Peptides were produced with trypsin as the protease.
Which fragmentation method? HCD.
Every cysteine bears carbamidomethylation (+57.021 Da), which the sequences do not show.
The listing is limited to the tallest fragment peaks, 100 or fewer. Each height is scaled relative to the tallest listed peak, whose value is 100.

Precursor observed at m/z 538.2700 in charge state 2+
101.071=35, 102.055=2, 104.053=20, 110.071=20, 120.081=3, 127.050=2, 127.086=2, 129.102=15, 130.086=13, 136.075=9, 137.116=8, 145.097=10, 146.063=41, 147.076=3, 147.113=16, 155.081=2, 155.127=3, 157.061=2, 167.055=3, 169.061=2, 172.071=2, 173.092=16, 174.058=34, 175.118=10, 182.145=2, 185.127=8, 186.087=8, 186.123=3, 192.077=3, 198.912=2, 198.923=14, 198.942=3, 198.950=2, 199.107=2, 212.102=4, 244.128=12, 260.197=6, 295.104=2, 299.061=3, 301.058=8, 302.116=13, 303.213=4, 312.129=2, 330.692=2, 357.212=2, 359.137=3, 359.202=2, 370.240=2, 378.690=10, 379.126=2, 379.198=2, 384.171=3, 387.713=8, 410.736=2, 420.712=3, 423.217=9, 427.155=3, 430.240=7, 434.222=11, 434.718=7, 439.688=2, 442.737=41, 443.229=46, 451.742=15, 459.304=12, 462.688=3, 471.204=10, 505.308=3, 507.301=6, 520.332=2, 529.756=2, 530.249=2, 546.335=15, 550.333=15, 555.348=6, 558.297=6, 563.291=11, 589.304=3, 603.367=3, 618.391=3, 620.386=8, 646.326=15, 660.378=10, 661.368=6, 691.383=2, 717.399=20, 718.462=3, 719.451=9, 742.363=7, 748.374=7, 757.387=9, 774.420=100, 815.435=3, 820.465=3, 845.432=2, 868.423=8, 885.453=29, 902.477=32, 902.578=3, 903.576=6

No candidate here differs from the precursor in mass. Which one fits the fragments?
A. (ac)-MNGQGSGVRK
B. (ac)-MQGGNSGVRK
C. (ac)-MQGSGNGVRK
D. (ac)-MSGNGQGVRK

B ((ac)-MQGGNSGVRK). b and y ions with a match: 8 for A, 15 for B, 12 for C and 7 for D.

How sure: almost certain
Fragment annotation: 101.071 immonium Q; 104.053 immonium M; 129.102 y1-H2O; 130.086 y1-NH3; 146.063 a1; 147.113 y1; 172.071 int(GN); 174.058 b1; 186.087 int(QG); 244.128 int(SGV); 302.116 b2; 303.213 y2; 330.692 y6++; 359.137 b3; 359.202 y7++; 379.198 y8-NH3++; 387.713 y8++; 442.737 y9-H2O++; 443.229 y9-NH3++; 451.742 y9++; 459.304 y4; 529.756 precursor-NH3++; 546.335 y5; 660.378 y6; 717.399 y7; 757.387 y8-NH3; 774.420 y8; 885.453 y9-NH3; 902.477 y9